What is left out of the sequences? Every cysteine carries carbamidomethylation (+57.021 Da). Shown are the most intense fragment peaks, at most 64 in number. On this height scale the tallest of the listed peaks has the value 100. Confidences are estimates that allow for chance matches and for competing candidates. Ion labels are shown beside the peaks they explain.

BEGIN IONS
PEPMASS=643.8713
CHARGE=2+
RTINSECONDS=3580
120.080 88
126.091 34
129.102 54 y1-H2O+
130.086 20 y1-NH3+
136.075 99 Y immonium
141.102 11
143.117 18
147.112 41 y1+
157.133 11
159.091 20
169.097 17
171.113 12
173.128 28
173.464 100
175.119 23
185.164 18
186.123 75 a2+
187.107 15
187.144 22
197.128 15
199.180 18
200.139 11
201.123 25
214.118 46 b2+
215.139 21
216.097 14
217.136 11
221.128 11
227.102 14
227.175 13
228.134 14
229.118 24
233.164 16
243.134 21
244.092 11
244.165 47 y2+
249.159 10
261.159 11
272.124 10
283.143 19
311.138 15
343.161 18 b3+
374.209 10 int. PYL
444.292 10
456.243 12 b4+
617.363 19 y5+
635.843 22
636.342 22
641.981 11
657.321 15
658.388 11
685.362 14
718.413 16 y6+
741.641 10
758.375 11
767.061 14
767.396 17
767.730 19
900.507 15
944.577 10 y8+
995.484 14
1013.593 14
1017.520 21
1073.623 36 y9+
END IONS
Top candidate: NVELLTPYLPK - near certain, 99%
Mods: none
Monoisotopic mass: 1285.7282 Da
Matched intensity: 34%
Cleavages seen: 7 of 10
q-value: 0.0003

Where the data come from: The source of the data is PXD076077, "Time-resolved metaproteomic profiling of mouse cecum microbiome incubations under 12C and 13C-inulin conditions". Digestion enzyme: trypsin. MS2 spectra: HCD, acquired on Orbitrap Fusion.